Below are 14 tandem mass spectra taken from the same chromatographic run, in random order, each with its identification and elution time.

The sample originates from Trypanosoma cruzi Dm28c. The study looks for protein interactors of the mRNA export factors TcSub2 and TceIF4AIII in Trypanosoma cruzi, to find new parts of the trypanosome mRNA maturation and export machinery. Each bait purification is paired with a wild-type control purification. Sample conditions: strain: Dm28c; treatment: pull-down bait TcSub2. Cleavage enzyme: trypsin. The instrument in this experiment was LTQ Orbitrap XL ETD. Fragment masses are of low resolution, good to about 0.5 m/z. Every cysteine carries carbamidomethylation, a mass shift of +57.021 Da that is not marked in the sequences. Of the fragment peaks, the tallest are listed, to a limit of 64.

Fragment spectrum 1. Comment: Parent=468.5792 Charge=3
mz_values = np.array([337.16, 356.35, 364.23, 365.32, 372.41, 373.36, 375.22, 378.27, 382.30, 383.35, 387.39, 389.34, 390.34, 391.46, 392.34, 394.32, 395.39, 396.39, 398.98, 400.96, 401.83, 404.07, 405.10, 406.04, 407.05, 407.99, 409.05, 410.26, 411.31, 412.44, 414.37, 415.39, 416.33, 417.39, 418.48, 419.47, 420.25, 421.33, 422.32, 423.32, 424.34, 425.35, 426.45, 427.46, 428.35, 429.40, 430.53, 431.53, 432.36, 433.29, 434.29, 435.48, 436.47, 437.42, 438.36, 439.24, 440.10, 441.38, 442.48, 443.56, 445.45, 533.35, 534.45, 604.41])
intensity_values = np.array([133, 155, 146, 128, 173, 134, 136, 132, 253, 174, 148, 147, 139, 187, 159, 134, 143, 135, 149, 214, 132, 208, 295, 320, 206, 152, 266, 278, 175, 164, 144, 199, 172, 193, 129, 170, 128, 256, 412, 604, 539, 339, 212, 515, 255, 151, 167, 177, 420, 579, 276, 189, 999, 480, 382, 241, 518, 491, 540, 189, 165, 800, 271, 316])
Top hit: KAATAQTGAAGSNQK [0.95]
Fragment assignments: y3 (389.34), y5 (533.35), y6 (604.41), y9++ (417.39), b9++ (400.96), b10++ (436.47), y5 iso1 (534.45)
tR = 16.5 min

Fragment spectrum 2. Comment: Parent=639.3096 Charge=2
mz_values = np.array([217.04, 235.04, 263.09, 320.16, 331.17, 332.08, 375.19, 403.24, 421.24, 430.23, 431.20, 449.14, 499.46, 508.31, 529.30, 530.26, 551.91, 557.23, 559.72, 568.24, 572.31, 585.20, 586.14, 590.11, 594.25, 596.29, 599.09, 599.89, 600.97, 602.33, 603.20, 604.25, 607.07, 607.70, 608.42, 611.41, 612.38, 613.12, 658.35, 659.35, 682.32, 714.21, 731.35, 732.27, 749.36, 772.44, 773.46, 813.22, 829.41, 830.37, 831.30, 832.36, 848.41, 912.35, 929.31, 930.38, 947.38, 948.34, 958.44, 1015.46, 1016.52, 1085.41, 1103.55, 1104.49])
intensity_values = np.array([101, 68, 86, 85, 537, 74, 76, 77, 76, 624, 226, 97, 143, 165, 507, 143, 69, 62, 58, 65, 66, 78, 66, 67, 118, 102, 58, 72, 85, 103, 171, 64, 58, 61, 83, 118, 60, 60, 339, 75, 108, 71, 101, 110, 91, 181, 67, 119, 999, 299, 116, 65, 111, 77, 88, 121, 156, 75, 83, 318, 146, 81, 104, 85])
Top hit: FDGEGNEVVGVR [0.99]
Fragment assignments: y3 (331.17), y4 (430.23), y5 (529.30), y6 (658.35), y7 (772.44), y8 (829.41), y9 (958.44), y10 (1015.46), y10++ (508.31), b2 (263.09), b3 (320.16), b4 (449.14), b7 (749.36), b8 (848.41), b9 (947.38), b11 (1103.55), b6-NH3 (603.20), b7-NH3 (732.27), b9-H2O (929.31), b9-NH3 (930.38), b11-H2O (1085.41), a2 (235.04), a4 (421.24), y5 iso1 (530.26), b6-NH3 iso1 (604.25), y6 iso1 (659.35), y7 iso1 (773.46), y8 iso1 (830.37), b9 iso1 (948.34), y10 iso1 (1016.52), b11 iso1 (1104.49)
tR = 39.6 min

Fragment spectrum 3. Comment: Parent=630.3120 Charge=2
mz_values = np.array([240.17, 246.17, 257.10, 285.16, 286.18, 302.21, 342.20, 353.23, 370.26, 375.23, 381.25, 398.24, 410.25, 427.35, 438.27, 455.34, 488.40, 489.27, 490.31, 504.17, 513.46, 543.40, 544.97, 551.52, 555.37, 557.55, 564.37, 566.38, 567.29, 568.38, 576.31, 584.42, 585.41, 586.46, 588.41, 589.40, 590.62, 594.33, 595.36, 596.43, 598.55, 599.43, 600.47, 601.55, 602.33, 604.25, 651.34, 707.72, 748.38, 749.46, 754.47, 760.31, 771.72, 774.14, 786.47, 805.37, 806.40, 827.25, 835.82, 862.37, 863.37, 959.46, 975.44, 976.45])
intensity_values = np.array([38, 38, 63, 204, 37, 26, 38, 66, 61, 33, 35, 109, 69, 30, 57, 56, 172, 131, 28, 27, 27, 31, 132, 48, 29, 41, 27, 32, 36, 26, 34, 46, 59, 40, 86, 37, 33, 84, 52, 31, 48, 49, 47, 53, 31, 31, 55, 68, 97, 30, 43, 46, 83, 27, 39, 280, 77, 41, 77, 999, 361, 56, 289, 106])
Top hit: GNIIGGCVNEAR [0.99]
Fragment assignments: y2 (246.17), y3 (375.23), y4 (489.27), y5 (588.41), y6 (748.38), y7 (805.37), y8 (862.37), y9 (975.44), y9++ (488.40), y10++ (544.97), b3 (285.16), b4 (398.24), b5 (455.34), b4-NH3 (381.25), b5-NH3 (438.27), b8-NH3 (754.47), a3 (257.10), a4 (370.26), a5 (427.35), y4 iso1 (490.31), y5 iso1 (589.40), y6 iso1 (749.46), y7 iso1 (806.40), y8 iso1 (863.37), y9 iso1 (976.45)
tR = 36.6 min

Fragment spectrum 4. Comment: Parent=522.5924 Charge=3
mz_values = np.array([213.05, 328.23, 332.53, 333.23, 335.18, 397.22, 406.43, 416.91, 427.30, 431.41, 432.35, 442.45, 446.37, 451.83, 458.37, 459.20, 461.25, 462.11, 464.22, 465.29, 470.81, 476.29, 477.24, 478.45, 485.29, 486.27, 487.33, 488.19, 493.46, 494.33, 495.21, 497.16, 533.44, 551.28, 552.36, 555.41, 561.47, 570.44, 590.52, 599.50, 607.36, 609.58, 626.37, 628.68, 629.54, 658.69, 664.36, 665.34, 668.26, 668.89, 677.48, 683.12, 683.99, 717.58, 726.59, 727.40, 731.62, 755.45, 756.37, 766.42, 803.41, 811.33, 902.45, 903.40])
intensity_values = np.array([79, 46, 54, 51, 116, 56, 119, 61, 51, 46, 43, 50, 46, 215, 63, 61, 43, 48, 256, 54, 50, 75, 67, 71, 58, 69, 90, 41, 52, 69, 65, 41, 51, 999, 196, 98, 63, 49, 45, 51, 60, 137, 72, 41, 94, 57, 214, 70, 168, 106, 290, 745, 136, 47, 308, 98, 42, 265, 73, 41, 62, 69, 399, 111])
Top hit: VIDVGAAEFLSECR [0.99]
Fragment assignments: y2 (335.18), y3 (464.22), y4 (551.28), y5 (664.36), y6 (811.33), y6++ (406.43), y7++ (470.81), y10++ (570.44), y12++ (677.48), b3 (328.23), b4 (427.30), b6 (555.41), b7 (626.37), b8 (755.45), b9 (902.45), b9++ (451.83), y3 iso1 (465.29), y4 iso1 (552.36), y5 iso1 (665.34), b8 iso1 (756.37), b9 iso1 (903.40)
tR = 58.1 min

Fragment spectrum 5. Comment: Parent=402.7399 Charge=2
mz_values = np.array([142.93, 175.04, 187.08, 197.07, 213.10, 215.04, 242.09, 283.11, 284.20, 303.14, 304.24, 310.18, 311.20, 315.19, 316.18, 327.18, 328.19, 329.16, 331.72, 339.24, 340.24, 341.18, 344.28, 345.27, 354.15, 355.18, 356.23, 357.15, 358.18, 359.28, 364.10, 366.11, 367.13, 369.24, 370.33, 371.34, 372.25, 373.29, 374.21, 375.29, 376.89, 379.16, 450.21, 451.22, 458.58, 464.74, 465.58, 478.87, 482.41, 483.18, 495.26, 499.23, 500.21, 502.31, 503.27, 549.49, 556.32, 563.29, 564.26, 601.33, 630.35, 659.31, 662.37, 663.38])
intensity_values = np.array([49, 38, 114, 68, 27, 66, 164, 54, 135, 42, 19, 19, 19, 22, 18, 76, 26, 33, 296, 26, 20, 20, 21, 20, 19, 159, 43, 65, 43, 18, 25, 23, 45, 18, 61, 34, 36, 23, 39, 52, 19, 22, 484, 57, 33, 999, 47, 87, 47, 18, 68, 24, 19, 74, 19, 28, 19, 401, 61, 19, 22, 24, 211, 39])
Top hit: AAVLFQR [0.99]
Fragment assignments: y1 (175.04), y2 (303.14), y3 (450.21), y4 (563.29), y5 (662.37), y5++ (331.72), b3 (242.09), b4 (355.18), b5 (502.31), b6 (630.35), b4 iso1 (356.23), y3 iso1 (451.22), b5 iso1 (503.27), y4 iso1 (564.26), y5 iso1 (663.38)
tR = 39.1 min

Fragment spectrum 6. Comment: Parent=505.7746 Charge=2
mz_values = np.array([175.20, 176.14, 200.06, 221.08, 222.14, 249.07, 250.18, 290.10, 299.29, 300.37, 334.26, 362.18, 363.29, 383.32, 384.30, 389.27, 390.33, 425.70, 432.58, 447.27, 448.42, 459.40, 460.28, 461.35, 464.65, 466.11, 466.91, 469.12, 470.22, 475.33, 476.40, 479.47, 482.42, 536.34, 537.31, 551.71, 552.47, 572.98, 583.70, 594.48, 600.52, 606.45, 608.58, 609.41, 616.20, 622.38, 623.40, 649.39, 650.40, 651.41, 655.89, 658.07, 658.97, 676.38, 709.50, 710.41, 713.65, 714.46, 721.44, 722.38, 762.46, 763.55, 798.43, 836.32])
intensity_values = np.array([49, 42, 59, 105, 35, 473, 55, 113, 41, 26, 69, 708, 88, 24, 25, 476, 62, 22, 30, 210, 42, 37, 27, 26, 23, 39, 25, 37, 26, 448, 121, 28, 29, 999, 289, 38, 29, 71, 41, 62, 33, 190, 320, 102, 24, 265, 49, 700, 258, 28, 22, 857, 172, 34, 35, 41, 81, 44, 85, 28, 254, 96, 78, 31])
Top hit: (pyro)-QHILFVDR [0.99]
Fragment assignments: y1 (175.20), y2 (290.10), y3 (389.27), y4 (536.34), y5 (649.39), y6 (762.46), b2 (249.07), b3 (362.18), b4 (475.33), b5 (622.38), b6 (721.44), a2 (221.08), a3 (334.26), a4 (447.27), b3 iso1 (363.29), y3 iso1 (390.33), b4 iso1 (476.40), y4 iso1 (537.31), b5 iso1 (623.40), y5 iso1 (650.40), b6 iso1 (722.38), y6 iso1 (763.55)
tR = 51.5 min

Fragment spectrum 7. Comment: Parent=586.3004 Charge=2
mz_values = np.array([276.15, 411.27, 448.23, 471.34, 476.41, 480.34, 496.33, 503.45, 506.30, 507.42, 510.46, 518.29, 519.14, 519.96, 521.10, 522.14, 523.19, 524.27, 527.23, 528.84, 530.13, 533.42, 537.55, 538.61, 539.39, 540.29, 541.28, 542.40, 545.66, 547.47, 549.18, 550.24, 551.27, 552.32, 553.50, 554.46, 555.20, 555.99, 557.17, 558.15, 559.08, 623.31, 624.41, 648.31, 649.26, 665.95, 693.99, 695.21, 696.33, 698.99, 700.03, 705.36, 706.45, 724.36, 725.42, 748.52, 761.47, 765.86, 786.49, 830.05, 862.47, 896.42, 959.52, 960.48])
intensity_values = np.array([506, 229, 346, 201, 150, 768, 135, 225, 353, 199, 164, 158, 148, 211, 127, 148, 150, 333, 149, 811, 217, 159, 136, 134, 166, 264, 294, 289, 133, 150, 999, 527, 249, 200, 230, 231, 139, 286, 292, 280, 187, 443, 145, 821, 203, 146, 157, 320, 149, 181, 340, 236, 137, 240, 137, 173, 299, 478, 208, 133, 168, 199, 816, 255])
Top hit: DPPTLVTGDTR [0.99]
Fragment assignments: y2 (276.15), y4 (448.23), y5 (549.18), y6 (648.31), y7 (761.47), y8 (862.47), y9 (959.52), y9++ (480.34), y10++ (528.84), b4 (411.27), b5 (524.27), b6 (623.31), b7 (724.36), b9 (896.42), b6 iso1 (624.41), y6 iso1 (649.26), b7 iso1 (725.42), y9 iso1 (960.48)
tR = 40.7 min

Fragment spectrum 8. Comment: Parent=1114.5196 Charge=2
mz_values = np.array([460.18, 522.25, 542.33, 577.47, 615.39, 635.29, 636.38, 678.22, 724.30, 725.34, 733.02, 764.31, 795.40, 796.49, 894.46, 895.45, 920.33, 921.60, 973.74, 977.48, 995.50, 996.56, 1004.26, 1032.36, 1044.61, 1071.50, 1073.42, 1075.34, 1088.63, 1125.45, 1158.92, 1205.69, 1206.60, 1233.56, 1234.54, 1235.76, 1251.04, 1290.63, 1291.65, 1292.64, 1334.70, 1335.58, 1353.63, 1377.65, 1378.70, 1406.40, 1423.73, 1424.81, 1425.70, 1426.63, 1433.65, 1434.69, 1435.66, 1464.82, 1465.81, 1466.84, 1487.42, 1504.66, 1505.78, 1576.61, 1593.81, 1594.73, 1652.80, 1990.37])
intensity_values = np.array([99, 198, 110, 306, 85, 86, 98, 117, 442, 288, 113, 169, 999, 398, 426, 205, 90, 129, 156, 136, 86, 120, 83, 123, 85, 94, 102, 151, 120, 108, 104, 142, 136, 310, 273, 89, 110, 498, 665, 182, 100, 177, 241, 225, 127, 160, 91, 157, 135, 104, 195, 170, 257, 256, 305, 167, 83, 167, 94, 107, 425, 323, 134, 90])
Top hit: DMQFIESSGEPIVAFLCER [0.98]
Fragment assignments: y4 (577.47), y5 (724.30), y6 (795.40), y7 (894.46), y10 (1233.56), y11 (1290.63), y12 (1377.65), y13 (1464.82), y13++ (733.02), y14 (1593.81), b4 (522.25), b5 (635.29), b6 (764.31), b9 (995.50), b12 (1334.70), b13 (1433.65), b14 (1504.66), b8-H2O (920.33), b9-H2O (977.48), y6 iso1 (796.49), y7 iso1 (895.45), y10 iso1 (1234.54), y12 iso1 (1378.70), b13 iso1 (1434.69), b14 iso1 (1505.78), y14 iso1 (1594.73)
tR = 77.0 min

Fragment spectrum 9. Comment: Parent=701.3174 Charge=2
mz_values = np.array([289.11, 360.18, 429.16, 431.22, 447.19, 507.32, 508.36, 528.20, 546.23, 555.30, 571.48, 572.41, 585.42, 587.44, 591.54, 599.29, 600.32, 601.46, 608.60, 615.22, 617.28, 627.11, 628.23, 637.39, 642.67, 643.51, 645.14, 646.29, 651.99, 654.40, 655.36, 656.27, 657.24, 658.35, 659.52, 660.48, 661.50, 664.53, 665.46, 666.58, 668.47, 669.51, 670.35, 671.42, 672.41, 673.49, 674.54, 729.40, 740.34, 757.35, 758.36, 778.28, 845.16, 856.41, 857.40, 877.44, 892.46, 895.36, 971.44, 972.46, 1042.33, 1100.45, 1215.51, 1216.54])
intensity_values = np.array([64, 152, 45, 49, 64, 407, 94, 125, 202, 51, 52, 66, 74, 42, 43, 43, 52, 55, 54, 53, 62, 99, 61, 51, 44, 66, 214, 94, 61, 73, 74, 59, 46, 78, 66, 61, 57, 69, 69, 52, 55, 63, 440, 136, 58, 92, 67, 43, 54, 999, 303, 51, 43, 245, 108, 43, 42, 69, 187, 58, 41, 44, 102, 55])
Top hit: VSDEDVSYFANR [0.99]
Fragment assignments: y2 (289.11), y3 (360.18), y4 (507.32), y5 (670.35), y6 (757.35), y7 (856.41), y8 (971.44), y9 (1100.45), y10 (1215.51), b4 (431.22), b5 (546.23), b6 (645.14), b8 (895.36), b9 (1042.33), y6-NH3 (740.34), b5-H2O (528.20), b6-H2O (627.11), b8-H2O (877.44), a6 (617.28), y4 iso1 (508.36), b6 iso1 (646.29), y5 iso1 (671.42), y6 iso1 (758.36), y7 iso1 (857.40), y8 iso1 (972.46), y10 iso1 (1216.54)
tR = 44.3 min

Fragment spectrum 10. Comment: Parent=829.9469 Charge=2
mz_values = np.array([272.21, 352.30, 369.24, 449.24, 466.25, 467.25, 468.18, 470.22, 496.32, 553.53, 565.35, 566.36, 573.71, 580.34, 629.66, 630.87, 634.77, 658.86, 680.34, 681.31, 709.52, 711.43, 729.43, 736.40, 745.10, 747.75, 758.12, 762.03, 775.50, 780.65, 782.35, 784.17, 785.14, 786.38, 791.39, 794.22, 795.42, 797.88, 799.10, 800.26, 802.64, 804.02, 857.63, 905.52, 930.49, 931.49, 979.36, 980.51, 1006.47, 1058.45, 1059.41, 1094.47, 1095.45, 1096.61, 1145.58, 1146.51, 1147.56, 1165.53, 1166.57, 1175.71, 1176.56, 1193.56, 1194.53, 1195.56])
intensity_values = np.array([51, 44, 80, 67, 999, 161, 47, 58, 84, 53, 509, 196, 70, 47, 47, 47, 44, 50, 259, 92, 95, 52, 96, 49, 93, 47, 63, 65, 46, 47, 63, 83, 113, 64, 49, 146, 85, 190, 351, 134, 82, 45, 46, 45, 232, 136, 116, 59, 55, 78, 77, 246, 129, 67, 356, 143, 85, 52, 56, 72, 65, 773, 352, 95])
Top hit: AVETLSQIHDVPPPR [0.99]
Fragment assignments: y3 (369.24), y4 (466.25), y5 (565.35), y6 (680.34), y8 (930.49), y9 (1058.45), y10 (1145.58), y13++ (745.10), b7 (729.43), b9 (979.36), b10 (1094.47), b11 (1193.56), y4-NH3 (449.24), b5-H2O (496.32), b7-H2O (711.43), b11-H2O (1175.71), y4 iso1 (467.25), y5 iso1 (566.36), y6 iso1 (681.31), y8 iso1 (931.49), b9 iso1 (980.51), b10 iso1 (1095.45), y10 iso1 (1146.51), b11 iso1 (1194.53)
tR = 40.3 min

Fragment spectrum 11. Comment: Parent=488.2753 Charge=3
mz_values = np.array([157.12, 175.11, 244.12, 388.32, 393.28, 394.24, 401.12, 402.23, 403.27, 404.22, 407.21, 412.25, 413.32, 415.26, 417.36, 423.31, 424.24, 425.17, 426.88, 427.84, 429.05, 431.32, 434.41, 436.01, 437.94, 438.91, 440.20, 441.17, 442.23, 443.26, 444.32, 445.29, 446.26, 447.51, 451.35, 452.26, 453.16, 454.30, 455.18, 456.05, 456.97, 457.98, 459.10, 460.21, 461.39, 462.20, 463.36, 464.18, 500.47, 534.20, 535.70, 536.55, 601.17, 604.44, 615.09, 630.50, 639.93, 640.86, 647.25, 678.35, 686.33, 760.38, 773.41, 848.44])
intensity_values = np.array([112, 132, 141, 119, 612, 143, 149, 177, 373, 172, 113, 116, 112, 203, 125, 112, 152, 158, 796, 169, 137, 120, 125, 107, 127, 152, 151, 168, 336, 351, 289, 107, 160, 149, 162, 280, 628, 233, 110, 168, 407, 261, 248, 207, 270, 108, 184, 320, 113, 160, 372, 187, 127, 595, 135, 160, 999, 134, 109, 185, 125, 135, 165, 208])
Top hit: ALAHAVDGLKPSQR [0.99]
Fragment assignments: y1 (175.11), y9++ (500.47), y10++ (535.70), y11++ (604.44), y11+++ (403.27), y12++ (639.93), y12+++ (426.88), b5 (464.18), b7 (678.35), b9 (848.44), b5-H2O (446.26), a2 or y1-H2O (157.12), b4 or y7++ (393.28)
tR = 30.6 min

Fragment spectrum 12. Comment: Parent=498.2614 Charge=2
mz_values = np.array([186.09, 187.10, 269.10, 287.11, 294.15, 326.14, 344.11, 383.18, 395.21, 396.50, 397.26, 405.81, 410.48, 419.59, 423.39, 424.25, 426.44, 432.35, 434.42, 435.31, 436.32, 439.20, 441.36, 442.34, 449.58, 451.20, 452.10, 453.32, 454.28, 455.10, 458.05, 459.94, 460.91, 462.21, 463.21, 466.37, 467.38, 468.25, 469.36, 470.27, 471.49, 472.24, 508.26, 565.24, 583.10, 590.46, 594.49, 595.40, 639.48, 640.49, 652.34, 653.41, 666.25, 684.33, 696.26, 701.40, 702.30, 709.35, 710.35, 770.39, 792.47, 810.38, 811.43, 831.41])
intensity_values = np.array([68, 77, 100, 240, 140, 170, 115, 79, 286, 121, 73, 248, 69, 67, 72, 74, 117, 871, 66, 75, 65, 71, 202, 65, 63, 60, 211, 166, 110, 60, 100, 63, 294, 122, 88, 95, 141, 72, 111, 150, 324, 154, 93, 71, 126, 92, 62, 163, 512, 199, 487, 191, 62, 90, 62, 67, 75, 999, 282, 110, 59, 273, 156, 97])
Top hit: GGATGGSITFK [0.99]
Fragment assignments: y2 (294.15), y3 (395.21), y4 (508.26), y5 (595.40), y6 (652.34), y7 (709.35), y8 (810.38), y8++ (405.81), y9++ (441.36), b3 (186.09), b4 (287.11), b5 (344.11), b9 (702.30), y8-H2O (792.47), y9-H2O++ (432.35), b4-H2O (269.10), b5-H2O (326.14), b6-H2O (383.18), b9-H2O (684.33), b10-H2O (831.41), y6 iso1 (653.41), y7 iso1 (710.35), y8 iso1 (811.43)
tR = 34.5 min

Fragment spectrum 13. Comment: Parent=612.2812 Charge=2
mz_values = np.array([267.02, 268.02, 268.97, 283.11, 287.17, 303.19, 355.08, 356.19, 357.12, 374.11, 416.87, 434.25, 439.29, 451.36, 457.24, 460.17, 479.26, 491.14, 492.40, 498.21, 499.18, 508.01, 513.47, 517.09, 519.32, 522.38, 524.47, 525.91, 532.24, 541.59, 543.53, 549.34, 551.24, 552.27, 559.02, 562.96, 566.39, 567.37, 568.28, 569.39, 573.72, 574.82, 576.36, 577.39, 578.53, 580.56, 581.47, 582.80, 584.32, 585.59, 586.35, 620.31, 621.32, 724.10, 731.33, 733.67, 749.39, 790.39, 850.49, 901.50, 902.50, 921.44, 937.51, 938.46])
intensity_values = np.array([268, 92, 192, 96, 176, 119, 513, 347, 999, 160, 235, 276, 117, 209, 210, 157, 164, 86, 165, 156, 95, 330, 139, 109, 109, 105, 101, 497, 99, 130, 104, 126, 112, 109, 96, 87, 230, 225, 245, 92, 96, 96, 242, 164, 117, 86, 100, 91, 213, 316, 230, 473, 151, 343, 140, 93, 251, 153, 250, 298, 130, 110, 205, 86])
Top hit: (ac)-MLSTEWMQR [0.99]
Fragment assignments: y2 (303.19), y3 (434.25), y4 (620.31), y5 (749.39), y6 (850.49), y7 (937.51), y8++ (525.91), b2 (287.17), b3 (374.11), b6 (790.39), b7 (921.44), y5-H2O (731.33), b4-H2O (457.24), y4 iso1 (621.32), y7 iso1 (938.46)
tR = 68.7 min

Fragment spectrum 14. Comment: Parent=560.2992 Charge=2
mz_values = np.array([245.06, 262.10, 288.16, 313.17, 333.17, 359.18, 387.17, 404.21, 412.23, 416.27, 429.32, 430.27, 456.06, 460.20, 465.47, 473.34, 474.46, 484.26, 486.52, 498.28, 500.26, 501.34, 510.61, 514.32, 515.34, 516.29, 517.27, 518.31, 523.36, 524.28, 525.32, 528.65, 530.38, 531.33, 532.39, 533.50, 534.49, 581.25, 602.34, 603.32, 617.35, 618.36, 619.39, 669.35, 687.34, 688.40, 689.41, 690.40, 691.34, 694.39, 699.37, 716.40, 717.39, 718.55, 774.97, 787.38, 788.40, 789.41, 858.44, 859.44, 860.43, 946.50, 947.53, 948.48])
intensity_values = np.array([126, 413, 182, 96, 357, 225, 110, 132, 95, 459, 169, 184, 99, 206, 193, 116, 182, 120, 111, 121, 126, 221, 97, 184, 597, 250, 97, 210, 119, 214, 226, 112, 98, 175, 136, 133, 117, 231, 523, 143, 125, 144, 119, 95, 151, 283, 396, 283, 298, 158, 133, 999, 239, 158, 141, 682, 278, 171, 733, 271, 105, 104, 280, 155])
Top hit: FNAANSVQLR [0.99]
Fragment assignments: y2 (288.16), y3 (416.27), y4 (515.34), y5 (602.34), y6 (716.40), y7 (787.38), y8 (858.44), b2 (262.10), b3 (333.17), b4 (404.21), b5 (518.31), y4-NH3 (498.28), y6-NH3 (699.37), b2-NH3 (245.06), b4-NH3 (387.17), b5-H2O (500.26), b7-NH3 (687.34), y4 iso1 (516.29), y5 iso1 (603.32), y6 iso1 (717.39), y7 iso1 (788.40), y8 iso1 (859.44)
tR = 38.7 min